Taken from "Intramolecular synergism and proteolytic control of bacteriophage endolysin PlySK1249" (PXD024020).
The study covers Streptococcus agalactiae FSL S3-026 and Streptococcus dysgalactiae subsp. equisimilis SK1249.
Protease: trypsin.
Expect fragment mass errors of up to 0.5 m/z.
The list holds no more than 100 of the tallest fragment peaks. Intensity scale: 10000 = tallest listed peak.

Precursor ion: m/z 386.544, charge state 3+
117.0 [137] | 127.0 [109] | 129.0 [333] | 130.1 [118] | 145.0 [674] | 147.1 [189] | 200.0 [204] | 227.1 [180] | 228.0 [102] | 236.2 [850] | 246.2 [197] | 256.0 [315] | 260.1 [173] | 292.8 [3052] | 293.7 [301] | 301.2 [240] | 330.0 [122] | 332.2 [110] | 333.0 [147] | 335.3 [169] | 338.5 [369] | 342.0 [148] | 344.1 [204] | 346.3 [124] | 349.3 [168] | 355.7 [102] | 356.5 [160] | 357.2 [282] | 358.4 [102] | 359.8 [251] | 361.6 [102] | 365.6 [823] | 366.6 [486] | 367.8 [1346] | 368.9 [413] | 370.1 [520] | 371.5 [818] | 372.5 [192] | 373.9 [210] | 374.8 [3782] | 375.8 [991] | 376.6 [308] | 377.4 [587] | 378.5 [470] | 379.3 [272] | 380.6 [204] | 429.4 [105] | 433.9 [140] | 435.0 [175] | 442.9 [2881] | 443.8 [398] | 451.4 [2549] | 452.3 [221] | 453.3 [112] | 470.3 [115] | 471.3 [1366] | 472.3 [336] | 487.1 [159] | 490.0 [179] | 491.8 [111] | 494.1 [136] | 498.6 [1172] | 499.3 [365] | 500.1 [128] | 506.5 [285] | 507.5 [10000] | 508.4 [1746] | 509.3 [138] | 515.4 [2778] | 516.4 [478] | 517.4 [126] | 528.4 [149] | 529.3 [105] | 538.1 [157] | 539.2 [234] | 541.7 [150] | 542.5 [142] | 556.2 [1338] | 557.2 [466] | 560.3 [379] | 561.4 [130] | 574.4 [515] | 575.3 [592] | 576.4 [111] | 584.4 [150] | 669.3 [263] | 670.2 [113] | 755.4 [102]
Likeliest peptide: GSENGELPVKK [99%]
PTMs: none; Calculated monoisotopic mass: 1156.6088 Da; Bonds covered: 6 of 10; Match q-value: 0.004; Precursor neutral mass: 1156.610 Da
Peak annotations: {"b2": 145.0, "y4²⁺": 236.2, "y5²⁺": 292.8, "b7²⁺": 344.1, "y10³⁺": 367.8, "b4-H2O": 370.1, "y8²⁺": 442.9, "y4": 471.3, "y4 M+1": 472.3, "y9-H2O²⁺": 498.6, "b10²⁺": 506.5, "y9²⁺": 507.5, "b6-H2O": 556.2, "b6": 574.4, "b7-H2O": 669.3, "b7-H2O M+1": 670.2}